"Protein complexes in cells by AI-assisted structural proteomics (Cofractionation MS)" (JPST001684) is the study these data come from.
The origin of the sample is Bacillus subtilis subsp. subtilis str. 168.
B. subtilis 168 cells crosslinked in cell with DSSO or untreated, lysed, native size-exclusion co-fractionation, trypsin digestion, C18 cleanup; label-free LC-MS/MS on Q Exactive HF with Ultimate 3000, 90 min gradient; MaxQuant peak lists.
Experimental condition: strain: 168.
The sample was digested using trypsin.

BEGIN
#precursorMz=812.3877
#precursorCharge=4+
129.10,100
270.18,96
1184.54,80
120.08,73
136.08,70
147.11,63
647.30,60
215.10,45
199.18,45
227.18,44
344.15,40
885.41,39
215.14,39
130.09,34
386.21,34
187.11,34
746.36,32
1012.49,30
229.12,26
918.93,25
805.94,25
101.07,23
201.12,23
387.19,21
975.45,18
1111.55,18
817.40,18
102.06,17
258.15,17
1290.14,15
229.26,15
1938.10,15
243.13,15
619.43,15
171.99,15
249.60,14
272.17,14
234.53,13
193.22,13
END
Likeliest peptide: KQEPASEDLDALLDDFQKEEQAVNQEEK
How sure: 90%
Modifications: none
Theoretical neutral mass: 3245.5212 Da
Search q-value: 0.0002
Neutral mass: 3245.522 Da
Matched peaks: 147.11 y1 | 647.30 y5 | 746.36 y6 | 817.40 y7 | 918.93 y15^2+ | 975.45 y16^2+ | 386.21 b3 | 885.41 b8 | 1184.54 b11 | 129.10 y1-H2O | 130.09 y1-NH3 | 258.15 y2-H2O | 387.19 y3-H2O | 344.15 internal DLD | 101.07 Imm-Q | 102.06 Imm-E | 120.08 Imm-F